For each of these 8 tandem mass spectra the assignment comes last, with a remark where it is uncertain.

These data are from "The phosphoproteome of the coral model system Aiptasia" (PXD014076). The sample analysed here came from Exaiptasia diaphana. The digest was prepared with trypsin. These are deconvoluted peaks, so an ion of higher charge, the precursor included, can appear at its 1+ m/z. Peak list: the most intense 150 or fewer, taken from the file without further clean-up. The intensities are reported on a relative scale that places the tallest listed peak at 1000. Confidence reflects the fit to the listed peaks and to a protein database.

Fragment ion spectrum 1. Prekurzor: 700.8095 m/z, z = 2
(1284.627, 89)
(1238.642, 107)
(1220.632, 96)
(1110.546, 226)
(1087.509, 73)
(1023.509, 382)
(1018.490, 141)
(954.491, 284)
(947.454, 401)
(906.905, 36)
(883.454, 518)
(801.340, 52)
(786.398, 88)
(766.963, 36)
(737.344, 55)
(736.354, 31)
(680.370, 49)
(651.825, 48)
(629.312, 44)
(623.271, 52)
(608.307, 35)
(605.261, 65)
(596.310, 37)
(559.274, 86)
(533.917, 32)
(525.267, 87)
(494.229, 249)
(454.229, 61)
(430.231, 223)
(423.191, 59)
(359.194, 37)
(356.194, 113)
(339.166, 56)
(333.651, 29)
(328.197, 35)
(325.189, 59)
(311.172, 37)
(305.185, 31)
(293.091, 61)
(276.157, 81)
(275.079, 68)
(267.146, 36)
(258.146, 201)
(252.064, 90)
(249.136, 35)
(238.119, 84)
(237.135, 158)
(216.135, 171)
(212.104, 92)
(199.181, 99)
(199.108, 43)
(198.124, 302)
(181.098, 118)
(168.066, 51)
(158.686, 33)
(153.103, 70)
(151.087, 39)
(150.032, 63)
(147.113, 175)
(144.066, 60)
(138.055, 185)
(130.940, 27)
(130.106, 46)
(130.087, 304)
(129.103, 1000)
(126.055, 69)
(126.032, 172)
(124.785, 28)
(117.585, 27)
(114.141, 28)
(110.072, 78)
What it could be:
1) KSS[Phospho]APNLEAM[Oxidation]EK	near certain
Mass error: -0.7 ppm
Explained intensity: 61%
Species: Exaiptasia diaphana
Measured neutral mass: 1399.604 Da
Fragment matches: [(129.103, "y1-H2O"), (130.087, "y1-NH3"), (130.106, "y1-H2O M+1"), (147.113, "y1"), (198.124, "b2-H2O"), (199.108, "b2-NH3"), (216.135, "b2"), (258.146, "y2-H2O"), (276.157, "y2"), (325.189, "internal-PNL"), (356.194, "b4-H3PO4"), (359.194, "y3-CH4SO"), (423.191, "y3"), (430.231, "y4-CH4SO"), (454.229, "internal-PNLE"), (494.229, "y4"), (525.267, "internal-PNLEA"), (559.274, "y5-CH4SO"), (605.261, "y5-H2O"), (623.271, "y5"), (651.825, "precursor-H3PO4^2+"), (680.370, "b7-H3PO4"), (736.354, "y6"), (786.398, "y7-CH4SO"), (883.454, "y8-CH4SO"), (947.454, "y8"), (954.491, "y9-CH4SO"), (1018.490, "y9"), (1087.509, "y10-H3PO4")]

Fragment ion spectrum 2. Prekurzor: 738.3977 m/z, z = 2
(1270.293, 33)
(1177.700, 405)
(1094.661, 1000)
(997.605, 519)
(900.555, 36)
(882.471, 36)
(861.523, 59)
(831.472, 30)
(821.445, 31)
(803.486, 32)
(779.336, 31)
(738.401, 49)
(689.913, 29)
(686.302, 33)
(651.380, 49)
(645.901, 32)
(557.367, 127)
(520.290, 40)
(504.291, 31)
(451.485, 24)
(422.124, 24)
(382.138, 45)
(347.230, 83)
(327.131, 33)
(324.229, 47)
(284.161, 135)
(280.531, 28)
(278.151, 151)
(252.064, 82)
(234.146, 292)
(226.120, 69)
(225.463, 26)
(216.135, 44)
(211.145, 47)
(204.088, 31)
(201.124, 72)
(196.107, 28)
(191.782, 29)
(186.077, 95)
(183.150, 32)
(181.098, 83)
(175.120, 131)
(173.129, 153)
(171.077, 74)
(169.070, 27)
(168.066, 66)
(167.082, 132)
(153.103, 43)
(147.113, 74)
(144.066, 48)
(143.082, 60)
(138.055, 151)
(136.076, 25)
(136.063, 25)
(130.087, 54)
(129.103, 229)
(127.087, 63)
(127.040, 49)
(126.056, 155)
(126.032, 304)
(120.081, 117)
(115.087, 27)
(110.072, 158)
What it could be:
1) SLT[Phospho]PPSKQPILSK	near certain
Mass error: +0.8 ppm
Explained intensity: 57%
Species: Exaiptasia diaphana
Measured neutral mass: 1474.781 Da
Fragment matches: [(129.103, "y1-H2O"), (130.087, "y1-NH3"), (147.113, "y1"), (173.129, "a2"), (183.150, "internal-PI-CO"), (201.124, "b2"), (211.145, "internal-PI"), (216.135, "y2-H2O"), (226.120, "internal-QP"), (234.146, "y2"), (284.161, "b3-H3PO4"), (324.229, "internal-PIL"), (347.230, "y3"), (382.138, "b3"), (557.367, "y5"), (645.901, "y12-H3PO4^2+"), (651.380, "internal-PSKQPI"), (738.401, "precursor^2+"), (900.555, "y8"), (997.605, "y9"), (1094.661, "y10"), (1177.700, "y11-H3PO4")]

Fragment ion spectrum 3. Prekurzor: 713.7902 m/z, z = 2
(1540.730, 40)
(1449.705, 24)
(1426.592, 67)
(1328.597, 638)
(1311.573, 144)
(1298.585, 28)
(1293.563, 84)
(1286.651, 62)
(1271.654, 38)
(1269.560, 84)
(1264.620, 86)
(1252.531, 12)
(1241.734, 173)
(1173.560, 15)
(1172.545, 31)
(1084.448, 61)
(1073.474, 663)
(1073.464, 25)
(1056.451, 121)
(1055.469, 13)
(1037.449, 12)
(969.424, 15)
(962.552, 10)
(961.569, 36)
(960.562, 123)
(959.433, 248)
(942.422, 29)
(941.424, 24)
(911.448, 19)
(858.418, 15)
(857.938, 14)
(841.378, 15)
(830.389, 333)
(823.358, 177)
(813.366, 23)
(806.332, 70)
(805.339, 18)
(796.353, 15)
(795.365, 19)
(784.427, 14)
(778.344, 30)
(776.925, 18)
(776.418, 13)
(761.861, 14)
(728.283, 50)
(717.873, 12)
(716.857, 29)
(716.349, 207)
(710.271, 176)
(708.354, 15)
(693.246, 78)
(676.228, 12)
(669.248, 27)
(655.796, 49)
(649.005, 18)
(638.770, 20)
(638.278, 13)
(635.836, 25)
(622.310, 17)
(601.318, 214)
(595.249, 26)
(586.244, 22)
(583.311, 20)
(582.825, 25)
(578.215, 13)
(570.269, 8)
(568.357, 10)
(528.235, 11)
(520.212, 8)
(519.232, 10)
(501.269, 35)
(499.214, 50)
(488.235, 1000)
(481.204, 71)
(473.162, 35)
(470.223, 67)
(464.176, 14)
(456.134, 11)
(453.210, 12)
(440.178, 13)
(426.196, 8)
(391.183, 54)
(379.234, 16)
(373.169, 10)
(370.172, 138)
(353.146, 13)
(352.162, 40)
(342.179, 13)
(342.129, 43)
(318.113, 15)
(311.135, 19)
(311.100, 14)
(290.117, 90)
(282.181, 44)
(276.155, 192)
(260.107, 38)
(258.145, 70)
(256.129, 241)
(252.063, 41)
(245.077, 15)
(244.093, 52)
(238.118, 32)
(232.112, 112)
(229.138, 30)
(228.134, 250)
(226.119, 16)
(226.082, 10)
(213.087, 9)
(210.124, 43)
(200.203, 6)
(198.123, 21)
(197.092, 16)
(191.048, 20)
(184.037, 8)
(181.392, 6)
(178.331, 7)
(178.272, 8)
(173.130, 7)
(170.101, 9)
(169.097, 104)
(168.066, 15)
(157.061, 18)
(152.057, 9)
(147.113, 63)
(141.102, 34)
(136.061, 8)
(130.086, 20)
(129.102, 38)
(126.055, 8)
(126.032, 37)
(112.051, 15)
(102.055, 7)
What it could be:
1) SS[Phospho]VNENDLPDEK	toss-up
2) S[Phospho]SVNENDLPDEK	toss-up
The peaks do not settle the modification site.
Species: Exaiptasia diaphana
Measured neutral mass: 1425.566 Da
Fragment matches for the leading candidate: [(102.055, "imm. E"), (129.102, "y1-H2O"), (130.086, "y1-NH3"), (147.113, "y1"), (157.061, "b2-H3PO4"), (213.087, "internal-PD"), (226.082, "internal-NE-H2O"), (244.093, "internal-NE"), (245.077, "internal-DE"), (256.129, "b3-H3PO4"), (258.145, "y2-H2O"), (276.155, "y2"), (342.129, "internal-PDE"), (370.172, "b4-H3PO4"), (373.169, "y3-H2O"), (391.183, "y3"), (470.223, "y4-H2O"), (473.162, "internal-NEND"), (488.235, "y4"), (499.214, "b5-H3PO4"), (528.235, "y9-H2O^2+"), (583.311, "y5-H2O"), (601.318, "y5"), (716.349, "y6"), (728.283, "b7-H3PO4"), (813.366, "y7-NH3"), (830.389, "y7"), (941.424, "y8-H2O"), (959.433, "y8"), (1055.469, "y9-H2O"), (1056.451, "y9-NH3"), (1073.474, "y9"), (1172.545, "y10")]

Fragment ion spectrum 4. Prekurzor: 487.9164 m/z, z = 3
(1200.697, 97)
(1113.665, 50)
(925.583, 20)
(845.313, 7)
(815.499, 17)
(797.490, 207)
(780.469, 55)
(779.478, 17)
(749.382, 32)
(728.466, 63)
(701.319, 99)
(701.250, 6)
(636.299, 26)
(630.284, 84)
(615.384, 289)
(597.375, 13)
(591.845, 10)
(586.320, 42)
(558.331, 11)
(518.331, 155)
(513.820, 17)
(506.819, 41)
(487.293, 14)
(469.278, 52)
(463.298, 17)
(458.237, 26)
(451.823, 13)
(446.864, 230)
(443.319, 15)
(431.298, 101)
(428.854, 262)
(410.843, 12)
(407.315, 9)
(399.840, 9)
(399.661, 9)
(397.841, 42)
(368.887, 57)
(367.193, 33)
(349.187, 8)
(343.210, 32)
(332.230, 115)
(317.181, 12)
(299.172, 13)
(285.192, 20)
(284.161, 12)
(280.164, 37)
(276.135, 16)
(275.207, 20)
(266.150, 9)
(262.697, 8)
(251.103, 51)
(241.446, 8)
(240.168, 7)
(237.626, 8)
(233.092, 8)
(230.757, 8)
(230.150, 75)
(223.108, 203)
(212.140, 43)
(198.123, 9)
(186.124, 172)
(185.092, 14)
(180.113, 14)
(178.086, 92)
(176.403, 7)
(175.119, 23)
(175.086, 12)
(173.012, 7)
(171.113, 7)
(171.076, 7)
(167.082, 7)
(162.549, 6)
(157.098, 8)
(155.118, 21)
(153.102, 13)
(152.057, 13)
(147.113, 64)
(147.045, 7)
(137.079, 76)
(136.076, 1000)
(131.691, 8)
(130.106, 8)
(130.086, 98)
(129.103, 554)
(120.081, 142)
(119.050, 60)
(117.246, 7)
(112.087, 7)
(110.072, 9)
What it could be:
1) YSSTKS[Phospho]LPSVGKK	very likely
2) YSST[Phospho]KSLPSVGKK	long shot
The peaks do not settle the modification site.
Mass error: -0.2 ppm
Explained intensity: 68%
Species: Exaiptasia diaphana
Measured neutral mass: 1460.727 Da
Fragment matches for the leading candidate: [(129.103, "y1-H2O"), (130.086, "y1-NH3"), (130.106, "y1-H2O M+1"), (136.076, "imm. Y"), (137.079, "imm. Y M+1"), (147.113, "y1"), (157.098, "internal-VG"), (167.082, "internal-PS-H2O"), (185.092, "internal-PS"), (186.124, "internal-GK"), (212.140, "internal-TK-H2O"), (223.108, "a2"), (230.150, "internal-TK"), (233.092, "b2-H2O"), (251.103, "b2"), (266.150, "internal-PSV-H2O"), (275.207, "y2"), (284.161, "internal-PSV"), (285.192, "internal-VGK"), (299.172, "internal-STK-H2O"), (317.181, "internal-STK"), (332.230, "y3"), (431.298, "y4"), (463.298, "y9-H3PO4^2+"), (469.278, "internal-PSVGK"), (513.820, "y10-H3PO4^2+"), (518.331, "y5"), (597.375, "y6-H2O"), (615.384, "y6"), (636.299, "b6-H3PO4"), (728.466, "y7"), (749.382, "b7-H3PO4"), (797.490, "y8-H3PO4"), (925.583, "y9-H3PO4"), (1113.665, "y11-H3PO4"), (1200.697, "y12-H3PO4")]

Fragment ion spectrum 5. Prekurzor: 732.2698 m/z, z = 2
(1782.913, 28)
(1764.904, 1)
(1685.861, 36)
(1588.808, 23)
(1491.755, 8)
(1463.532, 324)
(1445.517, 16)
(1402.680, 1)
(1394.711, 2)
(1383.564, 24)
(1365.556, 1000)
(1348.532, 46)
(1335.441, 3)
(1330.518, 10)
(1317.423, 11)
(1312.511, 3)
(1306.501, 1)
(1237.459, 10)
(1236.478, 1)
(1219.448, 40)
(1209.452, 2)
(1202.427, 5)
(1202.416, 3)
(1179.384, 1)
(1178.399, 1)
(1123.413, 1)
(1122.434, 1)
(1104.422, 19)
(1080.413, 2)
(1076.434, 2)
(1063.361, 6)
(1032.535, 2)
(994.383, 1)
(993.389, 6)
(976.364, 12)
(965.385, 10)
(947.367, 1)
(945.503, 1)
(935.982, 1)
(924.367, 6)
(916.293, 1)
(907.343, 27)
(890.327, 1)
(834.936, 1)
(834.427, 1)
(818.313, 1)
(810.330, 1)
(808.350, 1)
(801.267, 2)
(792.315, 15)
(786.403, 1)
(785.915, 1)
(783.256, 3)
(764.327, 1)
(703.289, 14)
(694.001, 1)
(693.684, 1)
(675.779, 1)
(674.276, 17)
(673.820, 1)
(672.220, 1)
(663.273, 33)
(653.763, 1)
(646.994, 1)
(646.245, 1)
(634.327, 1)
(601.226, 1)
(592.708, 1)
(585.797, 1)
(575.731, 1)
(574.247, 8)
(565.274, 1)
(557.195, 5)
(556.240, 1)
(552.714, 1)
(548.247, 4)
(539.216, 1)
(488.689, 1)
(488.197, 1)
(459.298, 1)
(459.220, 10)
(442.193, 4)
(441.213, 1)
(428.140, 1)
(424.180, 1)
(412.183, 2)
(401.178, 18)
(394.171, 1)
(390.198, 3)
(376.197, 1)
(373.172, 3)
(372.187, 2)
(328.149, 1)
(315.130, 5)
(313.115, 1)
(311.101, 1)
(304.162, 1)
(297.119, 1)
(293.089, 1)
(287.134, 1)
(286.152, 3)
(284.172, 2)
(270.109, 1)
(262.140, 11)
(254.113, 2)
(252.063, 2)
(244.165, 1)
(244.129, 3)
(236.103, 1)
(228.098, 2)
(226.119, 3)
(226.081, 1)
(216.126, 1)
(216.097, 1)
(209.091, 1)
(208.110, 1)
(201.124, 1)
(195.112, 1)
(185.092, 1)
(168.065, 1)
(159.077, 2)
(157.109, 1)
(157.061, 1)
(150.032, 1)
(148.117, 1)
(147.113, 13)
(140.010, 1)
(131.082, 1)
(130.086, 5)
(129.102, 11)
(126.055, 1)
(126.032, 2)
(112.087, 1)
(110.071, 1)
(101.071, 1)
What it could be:
1) REDFDEDS[Phospho]QDK	very likely
Mass error: +0.1 ppm
Explained intensity: 32%
Species: Exaiptasia diaphana
Measured neutral mass: 1462.525 Da
Fragment matches: [(101.071, "imm. Q"), (112.087, "imm. R-NH3"), (129.102, "y1-H2O"), (130.086, "y1-NH3"), (147.113, "y1"), (148.117, "y1 M+1"), (244.129, "y2-H2O"), (262.140, "y2"), (286.152, "b2"), (372.187, "y3-H2O"), (373.172, "y3-NH3"), (390.198, "y3"), (401.178, "b3"), (459.220, "y4-H3PO4"), (488.689, "b8-H3PO4^2+"), (548.247, "b4"), (552.714, "b9-H3PO4^2+"), (557.195, "y4"), (574.247, "y5-H3PO4"), (646.245, "b5-NH3"), (663.273, "b5"), (672.220, "y5"), (703.289, "y6-H3PO4"), (783.256, "y6-H2O"), (792.315, "b6"), (801.267, "y6"), (818.313, "y7-H3PO4"), (907.343, "b7"), (916.293, "y7"), (965.385, "y8-H3PO4"), (976.364, "b8-H3PO4"), (1063.361, "y8"), (1080.413, "y9-H3PO4"), (1104.422, "b9-H3PO4"), (1178.399, "y9"), (1209.452, "y10-H3PO4"), (1219.448, "b10-H3PO4"), (1317.423, "b10"), (1463.532, "precursor")]

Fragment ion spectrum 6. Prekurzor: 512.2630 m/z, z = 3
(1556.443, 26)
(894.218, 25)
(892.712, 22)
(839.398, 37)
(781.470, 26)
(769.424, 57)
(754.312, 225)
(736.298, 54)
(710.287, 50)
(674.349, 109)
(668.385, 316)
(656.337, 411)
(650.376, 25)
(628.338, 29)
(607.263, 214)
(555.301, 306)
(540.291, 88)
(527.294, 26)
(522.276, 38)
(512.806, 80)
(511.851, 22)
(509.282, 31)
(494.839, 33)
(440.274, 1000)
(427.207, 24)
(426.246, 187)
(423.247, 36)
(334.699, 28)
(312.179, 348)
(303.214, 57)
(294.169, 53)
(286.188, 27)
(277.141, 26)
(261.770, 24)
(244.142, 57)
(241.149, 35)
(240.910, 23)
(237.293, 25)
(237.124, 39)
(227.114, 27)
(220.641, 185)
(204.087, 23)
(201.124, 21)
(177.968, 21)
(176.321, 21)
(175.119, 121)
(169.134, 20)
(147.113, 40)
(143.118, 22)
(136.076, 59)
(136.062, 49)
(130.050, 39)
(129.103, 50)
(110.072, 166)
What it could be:
1) SRS[Phospho]LTEILDHRK	near certain
Mass error: +0.5 ppm
Explained intensity: 71%
Species: Exaiptasia diaphana
Measured neutral mass: 1533.767 Da
Fragment matches: [(110.072, "imm. H"), (129.103, "y1-H2O"), (147.113, "y1"), (220.641, "y3^2+"), (227.114, "b2-NH3"), (244.142, "b2"), (286.188, "y2-NH3"), (294.169, "internal-HR"), (303.214, "y2"), (334.699, "y5^2+"), (423.247, "y3-NH3"), (426.246, "b4-H3PO4"), (440.274, "y3"), (522.276, "internal-LDHR"), (527.294, "b5-H3PO4"), (555.301, "y4"), (607.263, "b5-H2O"), (650.376, "y5-H2O"), (656.337, "b6-H3PO4"), (668.385, "y5"), (736.298, "b6-H2O"), (754.312, "b6"), (769.424, "b7-H3PO4"), (781.470, "y6")]

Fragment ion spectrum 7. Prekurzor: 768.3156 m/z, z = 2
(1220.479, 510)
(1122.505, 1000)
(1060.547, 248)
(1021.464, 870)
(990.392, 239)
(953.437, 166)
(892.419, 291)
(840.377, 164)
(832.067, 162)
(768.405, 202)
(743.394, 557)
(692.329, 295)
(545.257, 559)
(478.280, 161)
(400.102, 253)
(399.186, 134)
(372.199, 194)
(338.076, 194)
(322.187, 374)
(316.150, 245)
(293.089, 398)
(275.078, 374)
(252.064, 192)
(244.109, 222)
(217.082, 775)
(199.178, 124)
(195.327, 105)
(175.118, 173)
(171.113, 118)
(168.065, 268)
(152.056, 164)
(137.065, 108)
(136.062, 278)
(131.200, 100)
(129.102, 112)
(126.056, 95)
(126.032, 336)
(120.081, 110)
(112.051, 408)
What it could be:
1) TDVTES[Phospho]DTEGVFR	likely
2) TDVTESDT[Phospho]EGVFR	long shot
The peaks do not settle the modification site.
Species: Exaiptasia diaphana
Measured neutral mass: 1534.617 Da
Fragment matches for the leading candidate: [(120.081, "imm. F"), (175.118, "y1"), (217.082, "b2"), (316.150, "b3"), (322.187, "y2"), (399.186, "b4-H2O"), (478.280, "y4"), (892.419, "y8-H3PO4"), (990.392, "y8"), (1021.464, "y9-H3PO4"), (1122.505, "y10-H3PO4"), (1220.479, "y10")]

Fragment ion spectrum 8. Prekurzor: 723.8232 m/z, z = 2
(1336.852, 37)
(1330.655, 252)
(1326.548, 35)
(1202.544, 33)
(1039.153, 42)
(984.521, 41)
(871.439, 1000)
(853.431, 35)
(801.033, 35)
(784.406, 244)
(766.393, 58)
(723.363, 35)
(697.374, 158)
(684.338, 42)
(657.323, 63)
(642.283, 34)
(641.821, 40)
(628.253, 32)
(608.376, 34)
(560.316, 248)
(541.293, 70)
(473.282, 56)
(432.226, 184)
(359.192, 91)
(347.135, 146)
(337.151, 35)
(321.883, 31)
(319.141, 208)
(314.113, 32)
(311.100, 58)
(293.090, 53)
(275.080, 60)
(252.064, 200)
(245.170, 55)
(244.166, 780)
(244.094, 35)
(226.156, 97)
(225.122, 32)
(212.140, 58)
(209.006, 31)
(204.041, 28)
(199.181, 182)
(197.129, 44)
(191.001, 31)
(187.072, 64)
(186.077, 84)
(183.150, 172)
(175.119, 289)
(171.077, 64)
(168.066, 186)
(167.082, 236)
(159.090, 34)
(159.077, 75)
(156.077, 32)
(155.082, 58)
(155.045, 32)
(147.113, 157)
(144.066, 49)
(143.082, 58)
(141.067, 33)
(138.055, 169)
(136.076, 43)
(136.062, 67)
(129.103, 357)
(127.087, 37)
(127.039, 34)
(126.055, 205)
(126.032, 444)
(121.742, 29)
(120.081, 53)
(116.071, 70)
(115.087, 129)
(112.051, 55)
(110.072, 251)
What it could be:
1) [Gln->pyro-Glu]-QSS[Phospho]PISSHSANLR	toss-up
2) [Gln->pyro-Glu]-QS[Phospho]SPISSHSANLR	toss-up
The peaks do not settle the modification site.
Species: Exaiptasia diaphana
Measured neutral mass: 1445.632 Da
Fragment matches for the leading candidate: [(110.072, "imm. H"), (171.077, "a2"), (175.119, "y1"), (473.282, "y4"), (541.293, "y10^2+"), (560.316, "y5"), (628.253, "b12-NH3^2+"), (697.374, "y6"), (766.393, "y7-H2O"), (784.406, "y7"), (853.431, "y8-H2O"), (871.439, "y8"), (984.521, "y9")]